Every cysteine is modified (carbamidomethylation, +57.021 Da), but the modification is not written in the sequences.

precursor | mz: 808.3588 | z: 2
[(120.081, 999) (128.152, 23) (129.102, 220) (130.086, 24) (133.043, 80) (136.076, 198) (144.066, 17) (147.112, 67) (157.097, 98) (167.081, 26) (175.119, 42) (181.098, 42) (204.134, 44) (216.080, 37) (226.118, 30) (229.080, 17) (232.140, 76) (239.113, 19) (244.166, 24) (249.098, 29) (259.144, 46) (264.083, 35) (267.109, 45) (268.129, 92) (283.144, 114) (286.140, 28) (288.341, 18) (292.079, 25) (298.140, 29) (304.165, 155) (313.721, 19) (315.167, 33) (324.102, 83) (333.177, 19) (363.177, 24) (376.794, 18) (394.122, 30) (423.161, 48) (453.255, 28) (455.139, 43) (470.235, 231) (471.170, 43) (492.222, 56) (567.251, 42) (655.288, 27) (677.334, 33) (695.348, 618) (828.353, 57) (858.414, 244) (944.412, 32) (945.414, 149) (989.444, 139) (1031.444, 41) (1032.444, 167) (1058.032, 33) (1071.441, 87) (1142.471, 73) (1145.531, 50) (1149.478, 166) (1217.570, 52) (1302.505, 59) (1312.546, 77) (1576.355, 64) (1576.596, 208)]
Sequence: GVFYCMYPQHEGK
Estimated confidence: confident
Modifications: only the fixed ones
Elemental formula: C73H102N18O20S2
Precursor error: +4.4 ppm
Bonds covered: 10 of 12
Protein's organism: Schistosoma mansoni
Order not fixed by the main ion series: G1-V2, P8-Q9
Fragment assignments: imm(F) = 120.08 | y6+ = 695.35 | y7+ = 858.41 | y4+ = 470.24 | a2+ = 129.10 | imm(Y) = 136.08 | y9+ = 1149.48 | b3+ = 304.17 | y8+ = 989.44 | b2+ = 157.10 | YC internal = 324.10 | imm(C(cam)) = 133.04 | y10+ = 1312.55 | y1+ = 147.11 | PQHE internal = 492.22 | HE internal = 267.11 | y2+ = 204.13 | YCM internal = 455.14 | FYC internal = 471.17 | CM-CO internal = 264.08 | y3-H2O+ = 315.17 | y6-H2O+ = 677.33 | PQ internal = 226.12 | HE-H2O internal = 249.10 | CM internal = 292.08 | PQH internal = 363.18 | y1-NH3+ = 130.09 | HE-CO internal = 239.11 | y3+ = 333.18

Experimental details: The biological source of the sample is Schistosoma mansoni. Peptides were generated by digestion with trypsin.